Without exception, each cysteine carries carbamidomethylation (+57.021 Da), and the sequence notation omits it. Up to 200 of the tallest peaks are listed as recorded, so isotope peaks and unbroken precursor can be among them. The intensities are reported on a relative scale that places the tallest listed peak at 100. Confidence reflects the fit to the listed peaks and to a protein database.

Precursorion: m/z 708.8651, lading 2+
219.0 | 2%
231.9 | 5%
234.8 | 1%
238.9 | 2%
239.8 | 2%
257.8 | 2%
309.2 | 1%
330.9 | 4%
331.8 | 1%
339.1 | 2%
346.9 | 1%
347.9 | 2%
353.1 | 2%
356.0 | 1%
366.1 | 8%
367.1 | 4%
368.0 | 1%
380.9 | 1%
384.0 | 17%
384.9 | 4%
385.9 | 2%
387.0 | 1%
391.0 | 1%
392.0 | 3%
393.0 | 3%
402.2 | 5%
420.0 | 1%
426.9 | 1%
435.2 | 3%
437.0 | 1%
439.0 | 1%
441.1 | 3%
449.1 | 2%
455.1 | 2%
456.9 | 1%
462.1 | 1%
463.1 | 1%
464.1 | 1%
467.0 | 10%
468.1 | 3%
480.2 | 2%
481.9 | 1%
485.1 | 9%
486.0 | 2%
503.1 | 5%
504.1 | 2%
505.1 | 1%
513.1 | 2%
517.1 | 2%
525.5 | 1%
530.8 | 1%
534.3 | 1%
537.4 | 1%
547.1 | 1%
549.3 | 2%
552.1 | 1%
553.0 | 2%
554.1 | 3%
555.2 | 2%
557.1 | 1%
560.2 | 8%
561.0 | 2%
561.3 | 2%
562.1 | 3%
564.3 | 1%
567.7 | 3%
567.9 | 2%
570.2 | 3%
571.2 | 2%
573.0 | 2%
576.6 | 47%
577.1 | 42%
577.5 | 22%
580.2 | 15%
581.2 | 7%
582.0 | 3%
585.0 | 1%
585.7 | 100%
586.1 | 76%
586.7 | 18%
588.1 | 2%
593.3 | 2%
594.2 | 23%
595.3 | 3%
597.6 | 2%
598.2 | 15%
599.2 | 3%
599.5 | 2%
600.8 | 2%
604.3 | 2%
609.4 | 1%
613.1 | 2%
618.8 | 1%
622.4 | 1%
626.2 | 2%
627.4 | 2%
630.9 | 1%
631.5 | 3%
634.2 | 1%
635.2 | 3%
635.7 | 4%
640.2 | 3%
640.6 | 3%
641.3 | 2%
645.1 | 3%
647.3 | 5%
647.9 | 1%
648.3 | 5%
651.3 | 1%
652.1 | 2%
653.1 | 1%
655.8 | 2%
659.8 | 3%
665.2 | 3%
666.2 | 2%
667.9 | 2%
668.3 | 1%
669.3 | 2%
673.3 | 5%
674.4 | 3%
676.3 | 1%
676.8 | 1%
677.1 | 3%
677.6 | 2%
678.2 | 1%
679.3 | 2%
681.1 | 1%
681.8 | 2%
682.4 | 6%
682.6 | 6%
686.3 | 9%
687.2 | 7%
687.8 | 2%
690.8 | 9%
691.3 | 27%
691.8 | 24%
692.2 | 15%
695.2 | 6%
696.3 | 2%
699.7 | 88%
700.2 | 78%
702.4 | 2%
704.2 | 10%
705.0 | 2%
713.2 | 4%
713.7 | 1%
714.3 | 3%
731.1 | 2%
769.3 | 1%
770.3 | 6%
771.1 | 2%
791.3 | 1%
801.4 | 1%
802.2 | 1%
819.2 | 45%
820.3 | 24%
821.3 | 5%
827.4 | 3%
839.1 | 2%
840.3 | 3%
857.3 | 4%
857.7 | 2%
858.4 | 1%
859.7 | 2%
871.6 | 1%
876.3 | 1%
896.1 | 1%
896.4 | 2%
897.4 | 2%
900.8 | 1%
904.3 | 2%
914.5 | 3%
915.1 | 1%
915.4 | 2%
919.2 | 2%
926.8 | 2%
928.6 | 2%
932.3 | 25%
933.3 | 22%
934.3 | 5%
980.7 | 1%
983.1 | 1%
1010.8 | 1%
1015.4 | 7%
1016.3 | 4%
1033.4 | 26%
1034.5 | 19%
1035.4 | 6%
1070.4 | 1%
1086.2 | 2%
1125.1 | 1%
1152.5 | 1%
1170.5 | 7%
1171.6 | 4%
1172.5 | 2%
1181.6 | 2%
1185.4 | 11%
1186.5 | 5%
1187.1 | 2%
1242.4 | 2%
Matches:
1. FVHTLN[Deamidated]GSGTAVGR (99%)
Modifications: deamidation on N6; Theoretical neutral mass: 1415.7157 Da; Error: -0.1 ppm; Matched intensity: 42%; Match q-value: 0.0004; Neutral mass: 1415.716 Da
Peak labels:
y12 2+	585.7
p-H2O 2+	699.7
y9	819.2
y11	1033.4
y10	932.3
y9 isotope	820.3
y11 isotope	1034.5
b3	384.0
b5-H2O	580.2
b5	598.2
b12	1185.4
y8	704.2
b4-H2O or y10 2+	467.0
b4	485.1
y8-H2O	686.3
y6	560.2
b3-H2O	366.1
y12	1170.5
b6-H2O	695.2
b7	770.3
b12 isotope	1186.5
y4	402.2
y7	647.3
y5	503.1
y2	231.9
b6	713.2
b3 isotope	384.9
b8	857.3
y12 isotope	1171.6
b8-NH3	840.3
a5	570.2
b5 isotope	599.2
b4 isotope	486.0
a2	219.0
b7 isotope	771.1
y8 isotope	705.0

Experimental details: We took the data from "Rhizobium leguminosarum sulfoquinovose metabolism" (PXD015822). Sampled organism(s): Rhizobium cf. leguminosarum. Recorded for this sample: material: whole cell lysate; treatment: sulfoquinovose. Digest: trypsin. Precursors were fragmented using CID; instrument: LTQ Orbitrap Elite. Fragment tolerance: 0.5 m/z.